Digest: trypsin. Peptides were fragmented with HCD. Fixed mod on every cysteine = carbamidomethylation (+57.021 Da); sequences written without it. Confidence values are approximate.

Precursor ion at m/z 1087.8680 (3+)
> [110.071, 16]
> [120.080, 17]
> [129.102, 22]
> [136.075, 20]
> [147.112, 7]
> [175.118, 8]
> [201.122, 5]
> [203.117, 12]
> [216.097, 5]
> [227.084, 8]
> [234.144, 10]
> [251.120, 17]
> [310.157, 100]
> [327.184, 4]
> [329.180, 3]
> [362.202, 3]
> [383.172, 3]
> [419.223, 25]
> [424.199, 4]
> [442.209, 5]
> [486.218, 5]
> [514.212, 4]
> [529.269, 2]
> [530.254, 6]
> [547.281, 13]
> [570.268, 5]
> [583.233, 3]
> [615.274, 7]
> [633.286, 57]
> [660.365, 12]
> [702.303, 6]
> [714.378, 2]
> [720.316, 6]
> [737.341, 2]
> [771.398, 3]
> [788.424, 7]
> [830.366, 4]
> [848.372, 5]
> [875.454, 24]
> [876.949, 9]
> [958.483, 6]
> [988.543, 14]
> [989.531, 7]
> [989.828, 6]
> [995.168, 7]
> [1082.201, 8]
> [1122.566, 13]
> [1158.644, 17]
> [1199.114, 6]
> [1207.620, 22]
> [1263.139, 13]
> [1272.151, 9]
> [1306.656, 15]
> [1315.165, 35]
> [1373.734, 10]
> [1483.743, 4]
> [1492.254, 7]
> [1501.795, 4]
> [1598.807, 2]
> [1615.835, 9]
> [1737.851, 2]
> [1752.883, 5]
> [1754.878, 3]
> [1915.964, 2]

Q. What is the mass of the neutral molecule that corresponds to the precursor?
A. Using (m/z − 1.00728) × 3, the mass is 3260.582 Da.

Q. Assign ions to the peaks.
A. 147.112 [y1 +K]; 234.144 [y2 +S]; 362.202 [y3 +Q]; 419.223 [y4 +G]; 547.281 [y5 +Q]; 660.365 [y6 +L]; 788.424 [y7 +Q]; 875.454 [y8 +S]; 988.543 [y9 +L]; 1158.644 [y11 +GL]; 1373.734 [y13 +SQ]; 1501.795 [y14 +Q]; 1615.835 [y15 +N]; 1752.883 [y16 +H]; 876.949 [y16++]; 1915.964 [y17 +Y]; 958.483 [y17++]; 1122.566 [y20++ +SQL]; 1207.620 [y22++ +GL]; 1315.165 [y24++ +SQ]; 1492.254 [y25++ +K(bio)]; 995.168 [y25+++]; 633.286 [b3 +FMK(bio)]; 720.316 [b4 +S]; 848.372 [b5 +Q]; 129.102 [y1-H2O]; 529.269 [y5-H2O]; 530.254 [y5-NH3]; 771.398 [y7-NH3]; 1598.807 [y15-NH3]; 1199.114 [y22-NH3++]; 1263.139 [y23-NH3++]; 1306.656 [y24-NH3++]; 1483.743 [y25-NH3++]; 615.274 [b3-H2O]; 702.303 [b4-H2O]; 830.366 [b5-H2O]; 251.120 [a2]; 1082.201 [prec-NH3+++]; 201.122 [int(LS)]; 216.097 [int(SQ)]; 329.180 [int(LSQ)]; 424.199 [int(K(bio)S-H2O)]; 442.209 [int(K(bio)S)]; 486.218 [int(MK(bio))]; 570.268 [int(K(bio)SQ)]; 110.071 [imm(H)]; 120.080 [imm(F)]; 136.075 [imm(Y)]

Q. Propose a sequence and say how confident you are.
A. FMK(bio)SQGLSQLYHNQSQGLLSQLQGQSK
Confidence: 0.90
Other contenders: none close